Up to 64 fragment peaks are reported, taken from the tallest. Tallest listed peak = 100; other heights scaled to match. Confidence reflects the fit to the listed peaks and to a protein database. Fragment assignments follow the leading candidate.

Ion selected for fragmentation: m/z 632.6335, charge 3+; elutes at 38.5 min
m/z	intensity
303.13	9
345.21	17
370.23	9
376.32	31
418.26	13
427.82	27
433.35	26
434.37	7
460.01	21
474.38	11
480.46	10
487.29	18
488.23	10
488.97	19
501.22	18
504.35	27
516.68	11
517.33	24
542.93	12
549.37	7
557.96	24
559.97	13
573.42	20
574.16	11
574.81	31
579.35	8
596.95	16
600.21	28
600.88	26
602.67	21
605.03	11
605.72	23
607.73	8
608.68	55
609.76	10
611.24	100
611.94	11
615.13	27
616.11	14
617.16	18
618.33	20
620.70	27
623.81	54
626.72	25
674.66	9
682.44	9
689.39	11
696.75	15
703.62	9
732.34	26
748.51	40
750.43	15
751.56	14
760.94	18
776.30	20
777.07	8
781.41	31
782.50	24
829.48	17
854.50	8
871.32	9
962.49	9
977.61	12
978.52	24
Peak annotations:
y1 376.32
y2 504.35
y4 748.51
y7²⁺ 579.35
y10²⁺ 776.30
b1 345.21
b2 474.38
b3 611.24
b4²⁺ 370.23
b5 854.50
b5²⁺ 427.82
b6²⁺ 501.22
b7²⁺ 574.81
b9²⁺ 696.75
b10²⁺ 760.94
Suggested sequence: (+229.16)-DEHQDFM(+15.99)DEQK(+229.16) 99%
Molecular formula: C74[13C]8H124N18[15N]2O29S
Matched intensity: 30%
Order taken from the database: D8-E9

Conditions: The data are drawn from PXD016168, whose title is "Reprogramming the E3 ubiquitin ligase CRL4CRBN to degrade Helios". Sample organism: Homo sapiens. Conditions of this sample: run type: fraction series; strain: Jurkat; material: cells; health: T-cell acute lymphoblastic leukemia cell line; time: 4 hours; tmt channels: vehicle (DMSO) x3, ALV1 1 µM, ALV2 1 µM; fraction: 19. Proteolysis: trypsin. The instrument in this experiment was Orbitrap Fusion Lumos; ions were fragmented by CID. MS2 resolution: low (0.5 m/z tolerance).